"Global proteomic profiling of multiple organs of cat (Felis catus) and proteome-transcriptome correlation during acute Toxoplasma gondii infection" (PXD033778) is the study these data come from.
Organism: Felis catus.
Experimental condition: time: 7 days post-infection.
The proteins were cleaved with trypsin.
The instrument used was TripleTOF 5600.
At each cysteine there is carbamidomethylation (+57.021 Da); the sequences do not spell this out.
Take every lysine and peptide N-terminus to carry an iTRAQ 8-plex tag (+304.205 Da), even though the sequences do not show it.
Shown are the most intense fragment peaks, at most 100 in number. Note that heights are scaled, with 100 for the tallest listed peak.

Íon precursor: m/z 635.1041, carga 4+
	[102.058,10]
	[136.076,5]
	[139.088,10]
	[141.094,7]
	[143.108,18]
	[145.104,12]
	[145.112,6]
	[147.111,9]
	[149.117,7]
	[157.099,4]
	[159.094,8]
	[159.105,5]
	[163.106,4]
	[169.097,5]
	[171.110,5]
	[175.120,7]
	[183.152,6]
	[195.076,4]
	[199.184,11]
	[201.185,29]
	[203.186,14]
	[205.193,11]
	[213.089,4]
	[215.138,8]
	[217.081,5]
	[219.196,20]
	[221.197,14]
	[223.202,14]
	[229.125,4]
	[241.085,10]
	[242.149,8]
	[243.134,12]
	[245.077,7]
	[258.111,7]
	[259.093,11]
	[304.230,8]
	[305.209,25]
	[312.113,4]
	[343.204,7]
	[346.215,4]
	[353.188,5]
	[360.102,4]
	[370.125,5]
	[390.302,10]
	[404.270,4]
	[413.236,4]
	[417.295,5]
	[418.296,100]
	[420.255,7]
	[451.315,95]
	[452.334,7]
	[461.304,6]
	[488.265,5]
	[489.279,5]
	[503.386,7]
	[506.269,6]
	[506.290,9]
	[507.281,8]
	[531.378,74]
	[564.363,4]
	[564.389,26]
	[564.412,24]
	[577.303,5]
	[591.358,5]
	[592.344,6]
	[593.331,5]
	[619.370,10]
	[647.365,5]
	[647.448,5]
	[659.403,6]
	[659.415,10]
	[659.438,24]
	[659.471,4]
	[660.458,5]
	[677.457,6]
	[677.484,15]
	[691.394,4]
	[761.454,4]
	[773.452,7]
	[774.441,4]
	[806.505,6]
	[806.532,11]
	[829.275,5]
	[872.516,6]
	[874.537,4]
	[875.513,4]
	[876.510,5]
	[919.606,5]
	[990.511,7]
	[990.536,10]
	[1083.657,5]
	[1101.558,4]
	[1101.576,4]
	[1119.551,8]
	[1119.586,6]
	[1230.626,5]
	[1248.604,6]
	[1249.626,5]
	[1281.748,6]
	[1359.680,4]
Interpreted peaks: y1 at 451.32, y3 at 677.48, y4 at 806.53, y5 at 919.61, y11++ at 774.44, b1 at 418.30, b2 at 531.38, b3 at 659.44, b5 at 875.51, b6 at 990.54, b7 at 1119.59, b8 at 1248.60, y3-H2O at 659.47, y3-NH3 at 660.46, b7-H2O at 1101.58, b8-H2O at 1230.63, a1 at 390.30, a2 at 503.39, int AGL at 242.15, int DDE at 360.10, int GLLE at 413.24, tag ion at 305.21
Candidate sequences:
* LLQTDDEEEAGLLELLK, 99%
Theoretical neutral mass: 2536.4097 Da
Mass error: -8.8 ppm
Protein: Exportin-2 (CSE1L, A0ABI7ZRW1)
Protein positions: 281-297